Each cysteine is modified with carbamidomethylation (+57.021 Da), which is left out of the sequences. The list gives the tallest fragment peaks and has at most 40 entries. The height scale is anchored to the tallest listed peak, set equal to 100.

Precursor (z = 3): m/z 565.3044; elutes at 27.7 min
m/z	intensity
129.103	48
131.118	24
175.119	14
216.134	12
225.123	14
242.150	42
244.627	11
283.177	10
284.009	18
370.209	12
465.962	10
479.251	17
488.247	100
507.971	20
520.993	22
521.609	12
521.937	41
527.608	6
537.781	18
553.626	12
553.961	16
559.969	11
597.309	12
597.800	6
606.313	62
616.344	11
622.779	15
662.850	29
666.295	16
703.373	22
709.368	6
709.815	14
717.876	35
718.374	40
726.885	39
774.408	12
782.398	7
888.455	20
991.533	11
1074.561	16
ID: LQQLHSVNASKPSER (0.99)
PTMs: none
Chemical formula: C71H120N24O24
Precursor mass error: +0.4 ppm
Source protein: Serine/threonine-protein kinase PLK1 (PLK1, P53350)
Neutral mass: 1692.891 Da
Peak labels: y1 175.119 | int(SK) 216.134 | b2-NH3 225.123 | b2 242.150 | y4++ 244.627 | b3 370.209 | y4 488.247 | y14+++ 527.608 | y10++ 537.781 | y11-H2O++ 597.309 | y11-NH3++ 597.800 | y11++ 606.313 | y5 616.344 | y12++ 662.850 | y6 703.373 | y13-H2O++ 717.876 | y13-NH3++ 718.374 | y13++ 726.885 | y7 774.408 | y14-NH3++ 782.398 | y8 888.455 | b9 991.533 | y10 1074.561

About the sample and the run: Organism: Homo sapiens. Fragmentation was carried out by HCD.